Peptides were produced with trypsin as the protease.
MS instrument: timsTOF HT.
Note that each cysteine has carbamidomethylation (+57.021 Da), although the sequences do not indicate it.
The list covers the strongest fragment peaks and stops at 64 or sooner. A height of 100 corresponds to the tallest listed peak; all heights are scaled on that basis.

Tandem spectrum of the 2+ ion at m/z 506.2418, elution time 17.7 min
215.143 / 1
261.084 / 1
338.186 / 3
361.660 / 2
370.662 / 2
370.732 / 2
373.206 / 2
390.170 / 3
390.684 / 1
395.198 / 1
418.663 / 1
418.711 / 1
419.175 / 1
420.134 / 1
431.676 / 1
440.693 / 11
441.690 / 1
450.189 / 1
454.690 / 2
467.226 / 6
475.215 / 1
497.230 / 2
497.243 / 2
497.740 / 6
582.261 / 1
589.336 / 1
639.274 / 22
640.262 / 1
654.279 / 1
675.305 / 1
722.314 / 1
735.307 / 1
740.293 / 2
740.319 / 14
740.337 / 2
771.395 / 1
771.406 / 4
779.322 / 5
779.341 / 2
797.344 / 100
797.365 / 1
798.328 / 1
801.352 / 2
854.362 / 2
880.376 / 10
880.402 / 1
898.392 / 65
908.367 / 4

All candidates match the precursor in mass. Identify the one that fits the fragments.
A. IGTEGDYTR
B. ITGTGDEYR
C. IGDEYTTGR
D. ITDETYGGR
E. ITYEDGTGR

Choice B (ITGTGDEYR). b and y ions matched: 3 for A, 10 for B, 1 for C, 3 for D and 3 for E.

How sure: high, 99%
Peak labels:
- y2, 338.186
- y3, 467.226
- y4, 582.261
- y5, 639.274
- y6, 740.319
- y6++, 370.662
- y7, 797.344
- y8, 898.392
- b2, 215.143
- b4, 373.206
- y3-NH3, 450.189
- y6-H2O, 722.314
- y6-H2O++, 361.660
- y7-H2O, 779.341
- y7-H2O++, 390.170
- y8-H2O, 880.376
- y8-H2O++, 440.693
- precursor-H2O++, 497.230